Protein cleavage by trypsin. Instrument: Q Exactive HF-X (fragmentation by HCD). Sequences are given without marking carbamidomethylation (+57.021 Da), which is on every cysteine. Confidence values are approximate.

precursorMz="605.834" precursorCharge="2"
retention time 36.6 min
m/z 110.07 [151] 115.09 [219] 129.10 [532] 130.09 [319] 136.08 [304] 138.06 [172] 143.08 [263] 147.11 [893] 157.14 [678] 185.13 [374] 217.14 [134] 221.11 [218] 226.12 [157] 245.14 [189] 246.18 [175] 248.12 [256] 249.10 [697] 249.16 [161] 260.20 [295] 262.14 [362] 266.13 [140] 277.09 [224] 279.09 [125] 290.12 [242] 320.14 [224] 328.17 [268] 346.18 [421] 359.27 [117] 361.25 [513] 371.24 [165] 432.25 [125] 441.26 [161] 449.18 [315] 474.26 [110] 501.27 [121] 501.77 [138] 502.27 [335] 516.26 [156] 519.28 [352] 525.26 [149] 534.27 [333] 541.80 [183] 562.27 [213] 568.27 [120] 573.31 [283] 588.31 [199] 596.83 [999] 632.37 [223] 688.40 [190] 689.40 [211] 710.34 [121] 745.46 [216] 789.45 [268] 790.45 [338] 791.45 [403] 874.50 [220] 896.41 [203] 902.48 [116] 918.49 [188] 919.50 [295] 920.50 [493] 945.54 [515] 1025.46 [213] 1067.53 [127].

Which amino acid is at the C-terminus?
K (lysine).

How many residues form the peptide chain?
A total of 11 residues.

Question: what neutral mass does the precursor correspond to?
Result 1209.653 Da; calc: (m/z − 1.00728) × 2.

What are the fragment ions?
y(1) (147.11) | y(2) (262.14) | y(4) (432.25) | y(5) (519.28) | y(6) (632.37) | y(7) (745.46) | y(8) (874.50) | y(9) (945.54) | y(10)²⁺ (541.80) | b(2) (266.13) | y(1)-H2O (129.10) | y(1)-NH3 (130.09) | y(5)-H2O (501.27) | b(2)-H2O (248.12) | b(2)-NH3 (249.10) | b(3)-NH3 (320.14) | b(4)-NH3 (449.18) | b(5)-NH3 (562.27) | precursor-H2O²⁺ (596.83) | int. LISG (371.24) | immonium H (110.07)

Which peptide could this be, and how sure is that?
QHAELISGIDK, high
Probably mixed in: AAM[Oxidation]ETAEELVK/2 at m/z 604.30, with b(2) (143.08) | y(2) (246.18) | b(3) (290.12) | y(3) (359.27) | y(6) (688.40) | y(7) (789.45) | y(8) (918.49)